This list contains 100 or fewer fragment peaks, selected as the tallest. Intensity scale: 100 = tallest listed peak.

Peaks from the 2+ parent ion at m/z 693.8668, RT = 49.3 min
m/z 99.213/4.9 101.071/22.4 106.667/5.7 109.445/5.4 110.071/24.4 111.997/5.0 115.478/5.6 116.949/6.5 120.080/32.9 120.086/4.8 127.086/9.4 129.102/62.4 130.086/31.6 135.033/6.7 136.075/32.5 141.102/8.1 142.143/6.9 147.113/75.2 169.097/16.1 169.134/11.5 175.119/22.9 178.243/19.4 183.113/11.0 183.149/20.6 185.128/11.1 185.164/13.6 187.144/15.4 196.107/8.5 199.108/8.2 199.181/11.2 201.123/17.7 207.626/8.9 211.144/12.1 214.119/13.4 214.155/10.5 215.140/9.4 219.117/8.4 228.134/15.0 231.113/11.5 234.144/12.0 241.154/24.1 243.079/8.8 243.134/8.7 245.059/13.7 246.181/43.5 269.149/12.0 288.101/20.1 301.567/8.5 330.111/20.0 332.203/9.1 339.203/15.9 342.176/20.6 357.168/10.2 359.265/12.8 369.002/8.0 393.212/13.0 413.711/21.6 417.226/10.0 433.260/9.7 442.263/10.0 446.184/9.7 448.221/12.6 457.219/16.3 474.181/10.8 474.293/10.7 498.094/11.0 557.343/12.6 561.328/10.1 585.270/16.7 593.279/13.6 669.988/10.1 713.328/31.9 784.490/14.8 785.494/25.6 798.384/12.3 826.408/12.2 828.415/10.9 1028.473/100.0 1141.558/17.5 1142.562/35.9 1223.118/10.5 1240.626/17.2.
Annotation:
y1 +K: 147.11
y2 +V: 246.18
y3 +I: 359.27
y4 +D: 474.29
y5 +S: 561.33
b2 +M(ox)D(-h2o): 245.06
b5 +LVQ: 585.27
b6 +Q: 713.33
b7 +L: 826.41
b9 +SD: 1028.47
b10 +I: 1141.56
b11 +V: 1240.63
y1-H2O: 129.10
y1-NH3: 130.09
b4-CH4SO: 393.21
Q immonium: 101.07
Possible peptides: {"M(ox)D(-h2o)LVQQLSDIVK": 0.90}
Modified residues: oxidation on M1 and dehydration on D2
Calculated monoisotopic mass: 1385.7225 Da
Error: -2.5 ppm
Intensity explained: 36%
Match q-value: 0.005
Observed mass: 1385.719 Da

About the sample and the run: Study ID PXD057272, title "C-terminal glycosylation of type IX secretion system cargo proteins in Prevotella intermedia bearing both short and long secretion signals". The biological source of the sample is Prevotella intermedia ATCC 25611 = DSM 20706. Conditions of this sample: strain: ATCC 25611; medium: brain-heart infusion and tryptic soy broth with hemin, vitamin K and cysteine; time: 24 h growth. Digested with trypsin. MS instrument: Orbitrap Fusion Lumos.